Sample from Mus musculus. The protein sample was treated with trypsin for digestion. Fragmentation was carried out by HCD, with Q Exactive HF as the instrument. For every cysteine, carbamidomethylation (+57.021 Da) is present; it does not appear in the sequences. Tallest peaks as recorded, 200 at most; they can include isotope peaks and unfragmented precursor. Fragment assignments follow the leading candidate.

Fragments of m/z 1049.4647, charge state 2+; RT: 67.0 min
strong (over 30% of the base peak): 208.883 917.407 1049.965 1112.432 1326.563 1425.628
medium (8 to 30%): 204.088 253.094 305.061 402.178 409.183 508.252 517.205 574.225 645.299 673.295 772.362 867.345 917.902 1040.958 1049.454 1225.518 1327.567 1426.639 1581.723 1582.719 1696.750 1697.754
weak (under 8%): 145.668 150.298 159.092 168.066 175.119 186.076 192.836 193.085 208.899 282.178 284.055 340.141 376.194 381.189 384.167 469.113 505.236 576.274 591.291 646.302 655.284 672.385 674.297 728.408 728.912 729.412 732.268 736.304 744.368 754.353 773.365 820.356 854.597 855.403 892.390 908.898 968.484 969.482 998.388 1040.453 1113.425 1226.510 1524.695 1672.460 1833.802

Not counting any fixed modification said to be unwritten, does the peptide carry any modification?
None.

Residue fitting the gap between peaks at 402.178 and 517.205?
The separation is 115.027, consistent with aspartate (D) at residue mass 115.027.

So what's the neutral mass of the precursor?
2096.915 Da, which is the difference m/z − 1.00728 multiplied by 2.

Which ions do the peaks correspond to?
175.119 y1 +R, 376.194 y3 +SN, 505.236 y4 +E, 576.274 y5 +A, 736.304 y6 +C, 867.345 y7 +M, 998.388 y8 +M, 1112.432 y9 +N, 1225.518 y10 +I, 1326.563 y11 +T, 1425.628 y12 +V, 1524.695 y13 +V, 1581.723 y14 +G, 1696.750 y15 +D, 1833.802 y16 +H, 917.407 y16^2, 402.178 b3 +TYH, 517.205 b4 +D, 574.225 b5 +G, 673.295 b6 +V, 772.362 b7 +V, 908.898 y16-17^2, 384.167 b3-18, 655.284 b6-18, 754.353 b7-18, 855.403 b8-18, 968.484 b9-18, 645.299 a6, 744.368 a7, 1040.453 precursor-18^2, 253.094 int. HD, 409.183 int. HDGV, 646.302 a6 isotope, 674.297 b6 isotope, 773.365 b7 isotope, 917.902 y16^2 isotope, 969.482 b9-18 isotope, 1040.958 precursor-18^2 isotope, 1327.567 y11 isotope, 1426.639 y12 isotope, 1582.719 y14 isotope, 1697.754 y15 isotope

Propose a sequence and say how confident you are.
TYHDGVVTINMMCAESNR
Est. probability: 0.99

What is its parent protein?
Complement factor D (Cfd, P03953), residues 184 to 201.

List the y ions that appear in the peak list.
y1, y3, y4, y5, y6, y7, y8, y9, y10, y11, y12, y13, y14, y15 and y16.

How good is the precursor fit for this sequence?
The error is +3.4 ppm, given a calculated m/z of 1049.4612.